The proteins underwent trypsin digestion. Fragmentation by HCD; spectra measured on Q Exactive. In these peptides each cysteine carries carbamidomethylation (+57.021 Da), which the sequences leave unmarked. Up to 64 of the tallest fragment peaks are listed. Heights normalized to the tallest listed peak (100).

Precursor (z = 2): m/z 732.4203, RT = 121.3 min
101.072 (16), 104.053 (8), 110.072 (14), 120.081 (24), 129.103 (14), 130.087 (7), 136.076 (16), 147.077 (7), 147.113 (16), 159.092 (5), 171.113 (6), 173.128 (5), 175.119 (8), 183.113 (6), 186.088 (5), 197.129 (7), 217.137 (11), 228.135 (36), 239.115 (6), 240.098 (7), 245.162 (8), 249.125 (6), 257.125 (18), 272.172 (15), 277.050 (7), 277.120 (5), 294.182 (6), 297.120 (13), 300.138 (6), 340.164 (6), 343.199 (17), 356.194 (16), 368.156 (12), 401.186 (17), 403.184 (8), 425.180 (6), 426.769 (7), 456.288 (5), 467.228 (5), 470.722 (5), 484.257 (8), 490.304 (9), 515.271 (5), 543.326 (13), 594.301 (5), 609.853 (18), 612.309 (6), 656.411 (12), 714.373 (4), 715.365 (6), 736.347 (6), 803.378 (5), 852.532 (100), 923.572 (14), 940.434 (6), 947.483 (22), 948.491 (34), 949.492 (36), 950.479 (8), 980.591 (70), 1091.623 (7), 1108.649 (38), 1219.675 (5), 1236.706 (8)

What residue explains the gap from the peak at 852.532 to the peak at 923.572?
The residue mass of alanine (A) is 71.037, which matches the gap of 71.040.

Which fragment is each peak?
  175.12 y1
  272.17 y2
  543.33 y5
  656.41 y6
  852.53 y8
  426.77 y8^2
  923.57 y9
  980.59 y10
  1108.65 y11
  1236.71 y12
  228.14 b3
  356.19 b4
  484.26 b5
  612.31 b7
  1091.62 y11-NH3
  1219.68 y12-NH3
  609.85 y12-H2O^2
  467.23 b5-NH3
  594.30 b7-H2O
  101.07 a2
  171.11 int(AV)
  186.09 int(QG)
  197.13 int(PV)
  257.13 int(QQ)

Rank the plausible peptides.
GAVQQGAPVLSALPR (confidence 0.99)

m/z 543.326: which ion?
At m/z 543.326 the ion is y5, which denotes the last 5 residues (SALPR), charge 1+.

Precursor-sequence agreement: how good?
Calc. m/z 732.4201, error +0.3 ppm.

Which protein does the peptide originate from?
Gag-Pol polyprotein (R4R041, Gallus gallus), residues 793 to 807 (other genes whose proteins hold it: 2).

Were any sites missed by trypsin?
None.